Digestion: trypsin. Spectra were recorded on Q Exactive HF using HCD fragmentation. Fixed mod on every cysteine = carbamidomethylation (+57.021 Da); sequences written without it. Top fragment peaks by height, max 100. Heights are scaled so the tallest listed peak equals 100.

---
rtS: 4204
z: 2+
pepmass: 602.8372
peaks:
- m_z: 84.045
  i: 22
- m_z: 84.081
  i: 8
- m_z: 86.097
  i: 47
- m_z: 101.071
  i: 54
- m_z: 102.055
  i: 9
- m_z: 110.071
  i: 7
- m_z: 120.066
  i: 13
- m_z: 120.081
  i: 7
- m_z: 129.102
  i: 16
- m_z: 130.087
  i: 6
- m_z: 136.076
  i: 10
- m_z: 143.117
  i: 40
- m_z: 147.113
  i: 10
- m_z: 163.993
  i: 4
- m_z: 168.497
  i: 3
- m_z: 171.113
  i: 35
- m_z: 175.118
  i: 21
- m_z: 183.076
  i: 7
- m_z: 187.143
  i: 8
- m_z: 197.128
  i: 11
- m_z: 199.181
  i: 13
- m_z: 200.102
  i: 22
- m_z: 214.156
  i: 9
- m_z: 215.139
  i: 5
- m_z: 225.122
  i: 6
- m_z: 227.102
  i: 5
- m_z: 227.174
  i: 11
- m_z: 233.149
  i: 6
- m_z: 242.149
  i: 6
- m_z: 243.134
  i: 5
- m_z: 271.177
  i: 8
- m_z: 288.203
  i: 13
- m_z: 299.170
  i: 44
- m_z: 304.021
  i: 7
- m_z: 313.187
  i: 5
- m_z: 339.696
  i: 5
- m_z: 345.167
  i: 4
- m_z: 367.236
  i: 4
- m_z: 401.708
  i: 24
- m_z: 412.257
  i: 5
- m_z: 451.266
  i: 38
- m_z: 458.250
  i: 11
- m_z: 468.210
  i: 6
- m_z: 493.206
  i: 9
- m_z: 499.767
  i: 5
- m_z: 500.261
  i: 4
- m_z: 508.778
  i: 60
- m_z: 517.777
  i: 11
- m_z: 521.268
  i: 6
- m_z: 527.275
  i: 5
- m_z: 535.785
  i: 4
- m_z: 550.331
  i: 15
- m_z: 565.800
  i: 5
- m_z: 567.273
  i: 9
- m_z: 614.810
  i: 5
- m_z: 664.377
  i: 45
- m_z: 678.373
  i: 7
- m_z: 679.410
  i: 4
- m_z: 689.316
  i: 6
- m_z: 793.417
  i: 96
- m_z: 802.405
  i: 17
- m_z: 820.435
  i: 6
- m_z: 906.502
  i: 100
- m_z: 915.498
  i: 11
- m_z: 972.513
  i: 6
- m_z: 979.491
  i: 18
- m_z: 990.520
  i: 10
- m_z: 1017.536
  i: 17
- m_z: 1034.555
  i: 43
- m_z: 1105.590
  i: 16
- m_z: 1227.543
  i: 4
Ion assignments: 175.118 is y_1 +R, 288.203 is y_2 +L, 451.266 is y_3 +Y, 550.331 is y_4 +V, 664.377 is y_5 +N, 793.417 is y_6 +E, 906.502 is y_7 +L, 1034.555 is y_8 +Q, 517.777 is y_8^2, 1105.590 is y_9 +A, 171.113 is b_2 +VA, 299.170 is b_3 +Q, 412.257 is b_4 +L, 1017.536 is y_8-17, 508.778 is y_8-18^2, 143.117 is a_2, 271.177 is a_3, 200.102 is AQ internal, 214.156 is QL-28 internal, 215.139 is LE-28 internal, 225.122 is LE-18 internal, 242.149 is QL internal, 243.134 is LE internal, 313.187 is AQL internal, 84.045 is imm(E-18), 86.097 is imm(L/I), 101.071 is imm(Q), 102.055 is imm(E), 136.076 is imm(Y)
Leading candidate: VAQLENVYLR (confidence 50%); VAQLENVYIR (confidence 50%)
Observed mass: 1203.660 Da